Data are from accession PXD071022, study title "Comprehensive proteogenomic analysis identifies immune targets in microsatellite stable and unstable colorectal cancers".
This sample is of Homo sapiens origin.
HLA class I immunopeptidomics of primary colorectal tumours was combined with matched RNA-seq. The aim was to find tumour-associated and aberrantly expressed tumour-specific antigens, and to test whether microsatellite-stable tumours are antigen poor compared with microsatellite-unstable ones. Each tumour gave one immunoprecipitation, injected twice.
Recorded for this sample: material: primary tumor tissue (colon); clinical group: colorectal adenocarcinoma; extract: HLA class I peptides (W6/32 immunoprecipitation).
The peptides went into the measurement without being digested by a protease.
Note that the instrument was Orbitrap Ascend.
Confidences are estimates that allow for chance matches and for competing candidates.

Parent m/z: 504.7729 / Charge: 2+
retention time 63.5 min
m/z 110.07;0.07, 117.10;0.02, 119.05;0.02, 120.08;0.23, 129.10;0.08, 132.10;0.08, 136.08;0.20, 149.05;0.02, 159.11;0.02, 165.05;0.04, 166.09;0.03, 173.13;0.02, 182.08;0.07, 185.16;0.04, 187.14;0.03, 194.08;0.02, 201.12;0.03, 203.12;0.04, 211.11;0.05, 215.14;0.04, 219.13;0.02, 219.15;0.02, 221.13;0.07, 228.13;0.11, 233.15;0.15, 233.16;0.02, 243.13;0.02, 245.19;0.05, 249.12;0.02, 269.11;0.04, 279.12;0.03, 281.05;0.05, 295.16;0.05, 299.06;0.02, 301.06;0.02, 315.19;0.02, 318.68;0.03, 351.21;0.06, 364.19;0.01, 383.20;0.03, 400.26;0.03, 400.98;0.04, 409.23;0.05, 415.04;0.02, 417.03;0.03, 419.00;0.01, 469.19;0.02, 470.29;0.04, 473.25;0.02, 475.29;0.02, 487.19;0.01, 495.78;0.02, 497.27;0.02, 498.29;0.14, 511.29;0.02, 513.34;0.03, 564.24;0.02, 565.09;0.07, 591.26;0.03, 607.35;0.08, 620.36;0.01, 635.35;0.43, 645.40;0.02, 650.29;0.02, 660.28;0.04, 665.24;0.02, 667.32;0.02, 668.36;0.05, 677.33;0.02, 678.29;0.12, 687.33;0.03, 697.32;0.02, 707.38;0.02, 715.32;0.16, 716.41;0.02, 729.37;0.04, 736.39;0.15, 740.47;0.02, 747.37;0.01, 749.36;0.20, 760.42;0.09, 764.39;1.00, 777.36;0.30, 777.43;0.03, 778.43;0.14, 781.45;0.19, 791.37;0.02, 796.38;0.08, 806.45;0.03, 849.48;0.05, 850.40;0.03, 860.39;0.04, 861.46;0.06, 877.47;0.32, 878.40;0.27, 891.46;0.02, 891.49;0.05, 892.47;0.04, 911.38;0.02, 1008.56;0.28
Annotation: F immonium at 120.08, y(1) at 132.10, a(2) at 221.13, b(2) at 249.12, y(4) at 475.29, y(6) at 645.40, y(7) at 760.42, y(8) at 861.46
Interpretation: FTDGITNKL [fairly confident]
Modified residues: none
Molecular formula: C45H73N11O15
Precursor mass error: +2.5 ppm
Intensity explained: 8%
Bond coverage: 5 of 8
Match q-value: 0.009
Precursor neutral mass: 1007.531 Da
Order not fixed by the main ion series: G4-I5, T6-K8